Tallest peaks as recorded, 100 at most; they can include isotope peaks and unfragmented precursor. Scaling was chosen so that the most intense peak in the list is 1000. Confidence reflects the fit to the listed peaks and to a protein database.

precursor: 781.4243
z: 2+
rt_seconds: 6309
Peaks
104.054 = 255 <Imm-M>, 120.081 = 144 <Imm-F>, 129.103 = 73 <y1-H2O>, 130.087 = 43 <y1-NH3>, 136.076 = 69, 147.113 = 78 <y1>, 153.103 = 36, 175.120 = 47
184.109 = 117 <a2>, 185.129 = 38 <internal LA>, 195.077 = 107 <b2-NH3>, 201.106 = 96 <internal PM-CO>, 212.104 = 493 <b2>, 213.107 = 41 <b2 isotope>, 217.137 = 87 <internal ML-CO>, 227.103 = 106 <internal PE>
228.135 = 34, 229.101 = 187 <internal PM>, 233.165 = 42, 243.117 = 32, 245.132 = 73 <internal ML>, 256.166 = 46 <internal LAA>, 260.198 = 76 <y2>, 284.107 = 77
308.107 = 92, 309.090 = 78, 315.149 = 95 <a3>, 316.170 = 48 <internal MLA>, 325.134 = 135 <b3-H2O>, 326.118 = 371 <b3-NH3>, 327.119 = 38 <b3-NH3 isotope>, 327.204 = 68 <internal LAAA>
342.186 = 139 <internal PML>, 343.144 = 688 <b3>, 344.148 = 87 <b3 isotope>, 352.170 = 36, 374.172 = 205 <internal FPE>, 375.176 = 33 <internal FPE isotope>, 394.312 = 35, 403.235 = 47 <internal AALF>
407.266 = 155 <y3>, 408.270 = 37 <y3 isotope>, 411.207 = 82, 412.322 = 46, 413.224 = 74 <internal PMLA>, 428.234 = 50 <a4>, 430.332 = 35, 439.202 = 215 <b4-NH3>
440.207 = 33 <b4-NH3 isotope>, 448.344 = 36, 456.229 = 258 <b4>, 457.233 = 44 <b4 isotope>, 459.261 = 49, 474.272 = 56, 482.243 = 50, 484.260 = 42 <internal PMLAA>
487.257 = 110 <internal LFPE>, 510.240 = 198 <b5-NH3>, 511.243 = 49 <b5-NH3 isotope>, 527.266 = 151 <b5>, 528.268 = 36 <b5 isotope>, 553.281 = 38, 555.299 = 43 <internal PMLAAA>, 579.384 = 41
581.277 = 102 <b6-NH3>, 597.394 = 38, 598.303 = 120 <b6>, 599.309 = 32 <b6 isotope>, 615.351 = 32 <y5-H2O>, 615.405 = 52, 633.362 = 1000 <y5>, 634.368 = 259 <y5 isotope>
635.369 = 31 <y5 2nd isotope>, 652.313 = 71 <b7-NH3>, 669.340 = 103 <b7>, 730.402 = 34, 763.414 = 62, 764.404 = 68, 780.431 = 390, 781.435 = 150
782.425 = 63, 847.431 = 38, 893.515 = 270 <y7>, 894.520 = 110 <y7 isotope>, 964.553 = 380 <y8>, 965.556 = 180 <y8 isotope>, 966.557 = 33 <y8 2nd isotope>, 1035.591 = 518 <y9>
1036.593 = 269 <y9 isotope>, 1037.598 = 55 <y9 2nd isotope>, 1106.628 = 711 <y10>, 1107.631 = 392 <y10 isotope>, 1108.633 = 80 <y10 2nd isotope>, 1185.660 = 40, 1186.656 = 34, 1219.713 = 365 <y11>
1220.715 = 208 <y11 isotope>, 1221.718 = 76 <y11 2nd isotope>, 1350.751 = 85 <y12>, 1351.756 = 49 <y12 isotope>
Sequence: NPMLAAALFPEFLK
Match confidence: 99%
Modifications: none; Formula: C75H116N16O18S; Calculated mass: 1560.8374 Da; Precursor mass error: -2.2 ppm; Share of listed intensity explained: 85%; Backbone bonds with an ion: 10 of 13; Source protein: FHF complex subunit HOOK-interacting protein 1A (FHIP1A, Q05DH4); Measured neutral mass: 1560.834 Da

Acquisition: The sample material stems from Homo sapiens. Sample details: material: bladder tissue; method: LC-MS/MS, Q Exactive HF. Protein cleavage by trypsin. Spectra were acquired by HCD fragmentation.